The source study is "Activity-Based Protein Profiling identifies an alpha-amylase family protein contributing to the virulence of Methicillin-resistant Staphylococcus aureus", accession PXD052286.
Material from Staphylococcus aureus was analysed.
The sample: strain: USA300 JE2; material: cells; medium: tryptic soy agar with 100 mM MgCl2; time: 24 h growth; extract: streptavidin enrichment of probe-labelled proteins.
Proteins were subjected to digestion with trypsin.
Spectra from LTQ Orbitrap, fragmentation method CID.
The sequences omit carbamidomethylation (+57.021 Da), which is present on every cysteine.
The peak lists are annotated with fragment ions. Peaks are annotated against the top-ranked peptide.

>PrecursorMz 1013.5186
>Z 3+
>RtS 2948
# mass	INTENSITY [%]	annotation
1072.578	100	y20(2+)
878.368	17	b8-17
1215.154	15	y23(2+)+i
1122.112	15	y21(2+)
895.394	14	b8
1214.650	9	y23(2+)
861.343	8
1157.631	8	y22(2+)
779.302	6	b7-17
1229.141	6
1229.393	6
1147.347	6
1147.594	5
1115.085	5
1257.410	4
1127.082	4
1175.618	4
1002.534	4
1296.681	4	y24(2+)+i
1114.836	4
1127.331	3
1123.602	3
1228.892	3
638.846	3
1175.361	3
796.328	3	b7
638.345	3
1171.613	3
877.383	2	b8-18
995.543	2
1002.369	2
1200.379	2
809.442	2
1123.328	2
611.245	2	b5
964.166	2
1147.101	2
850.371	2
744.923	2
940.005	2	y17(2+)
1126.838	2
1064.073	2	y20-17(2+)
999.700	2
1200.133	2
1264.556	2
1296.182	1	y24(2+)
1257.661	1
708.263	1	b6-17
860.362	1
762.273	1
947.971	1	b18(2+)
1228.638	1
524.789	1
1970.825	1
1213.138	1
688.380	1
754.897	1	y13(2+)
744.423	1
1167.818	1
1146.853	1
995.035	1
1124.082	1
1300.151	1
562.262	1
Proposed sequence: AFDNYNAVPPATGIVHQVNLEYLASVVH (very likely)
Calculated mass: 3037.5298 Da
Precursor mass error: +1.4 ppm
Cleavages seen: 8 of 27
Species: Staphylococcus aureus
Observed mass: 3037.534 Da